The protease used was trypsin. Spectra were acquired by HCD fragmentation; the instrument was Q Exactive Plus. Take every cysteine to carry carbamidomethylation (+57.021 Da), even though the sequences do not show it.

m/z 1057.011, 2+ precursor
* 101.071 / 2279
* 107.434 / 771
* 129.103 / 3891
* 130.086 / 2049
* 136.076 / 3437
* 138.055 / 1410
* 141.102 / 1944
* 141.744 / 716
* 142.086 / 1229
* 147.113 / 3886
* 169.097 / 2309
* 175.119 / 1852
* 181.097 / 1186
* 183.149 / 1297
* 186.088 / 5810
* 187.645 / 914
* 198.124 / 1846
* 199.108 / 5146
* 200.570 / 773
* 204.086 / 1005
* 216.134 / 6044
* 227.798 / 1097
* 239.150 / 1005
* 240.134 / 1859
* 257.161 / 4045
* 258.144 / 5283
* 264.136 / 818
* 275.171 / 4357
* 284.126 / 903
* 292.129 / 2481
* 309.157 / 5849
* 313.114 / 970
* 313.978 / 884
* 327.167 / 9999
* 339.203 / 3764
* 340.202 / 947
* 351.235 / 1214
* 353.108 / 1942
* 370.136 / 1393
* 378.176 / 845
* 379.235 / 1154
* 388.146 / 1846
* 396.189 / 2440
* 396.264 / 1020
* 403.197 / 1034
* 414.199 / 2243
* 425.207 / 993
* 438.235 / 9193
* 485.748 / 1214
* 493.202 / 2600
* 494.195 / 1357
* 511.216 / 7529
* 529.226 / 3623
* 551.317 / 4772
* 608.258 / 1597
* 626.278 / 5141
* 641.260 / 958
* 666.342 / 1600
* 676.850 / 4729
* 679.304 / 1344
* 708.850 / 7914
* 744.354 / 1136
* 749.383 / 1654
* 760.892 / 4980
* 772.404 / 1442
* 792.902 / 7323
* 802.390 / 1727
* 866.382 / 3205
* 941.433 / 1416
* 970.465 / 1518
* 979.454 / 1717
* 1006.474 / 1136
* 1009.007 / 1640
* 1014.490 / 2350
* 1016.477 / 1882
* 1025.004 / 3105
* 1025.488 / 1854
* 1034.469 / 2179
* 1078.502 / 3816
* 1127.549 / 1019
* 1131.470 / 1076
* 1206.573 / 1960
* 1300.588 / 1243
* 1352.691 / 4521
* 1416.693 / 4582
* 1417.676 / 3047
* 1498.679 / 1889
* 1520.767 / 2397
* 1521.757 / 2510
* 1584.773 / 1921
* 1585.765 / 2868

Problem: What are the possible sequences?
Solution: [Formyl]-LGQSDPAPLQHQM[Oxidation]DIYQK (highly likely)

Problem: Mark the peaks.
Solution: immonium Q 101.071, y1-H2O 129.103, y1-NH3 130.086, immonium Y 136.076, int PA-CO 141.102, b1 142.086, y1 147.113, int PA 169.097, b2-H2O 181.097, int GQ 186.088, b2 199.108, y2-H2O 257.161, y2-NH3 258.144, int YQ-CO 264.136, y2 275.171, int DPA 284.126, int YQ 292.129, b3-H2O 309.157, b3 327.167, int PLQ 339.203, int PAPL 379.235, int GQSD 388.146, b4-H2O 396.189, b4 414.199, y3 438.235, b5-H2O 511.216, b5 529.226, y4 551.317, b6 626.278, y5 666.342, y11-CH4SO++ 676.850, b7-H2O 679.304, y11++ 708.850, y6-CH4SO 749.383, y13-CH4SO++ 760.892, y13++ 792.902, y7 941.433, precursor-CH4SO++ 1025.004, y8 1078.502, y11-CH4SO 1352.691, y11 1416.693, y13 1584.773, y13 iso1 1585.765